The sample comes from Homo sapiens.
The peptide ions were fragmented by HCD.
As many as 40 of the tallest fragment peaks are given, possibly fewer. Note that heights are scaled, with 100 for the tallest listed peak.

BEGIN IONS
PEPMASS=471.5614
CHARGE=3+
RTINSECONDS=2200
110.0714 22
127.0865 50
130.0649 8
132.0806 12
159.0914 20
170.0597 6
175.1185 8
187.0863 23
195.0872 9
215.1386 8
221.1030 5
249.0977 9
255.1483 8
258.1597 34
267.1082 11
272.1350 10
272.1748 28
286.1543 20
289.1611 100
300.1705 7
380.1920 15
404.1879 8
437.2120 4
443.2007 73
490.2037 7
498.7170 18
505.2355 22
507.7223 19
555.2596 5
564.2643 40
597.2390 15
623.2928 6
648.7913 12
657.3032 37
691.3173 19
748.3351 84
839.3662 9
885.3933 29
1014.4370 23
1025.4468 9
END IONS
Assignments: 175.1185 y1, 289.1611 y2, 404.1879 y3, 505.2355 y4, 691.3173 y5, 748.3351 y6, 885.3933 y7, 443.2007 y7^2+, 1014.4370 y8, 507.7223 y8^2+, 564.2643 y9^2+, 657.3032 y10^2+, 286.1543 b2, 272.1350 y2-NH3, 498.7170 y8-H2O^2+, 555.2596 y9-H2O^2+, 648.7913 y10-NH3^2+, 258.1597 a2, 195.0872 int. HG, 249.0977 int. EH-H2O, 267.1082 int. EH, 272.1748 int. WI-CO, 300.1705 int. WI, 380.1920 int. IEH, 437.2120 int. IEHG, 110.0714 imm. H, 159.0914 imm. W
Sequence: VWIEHGWTDNR, confident, 99%
Monoisotopic mass: 1411.6633 Da | Intensity explained: 81% | Bond coverage: 10 of 10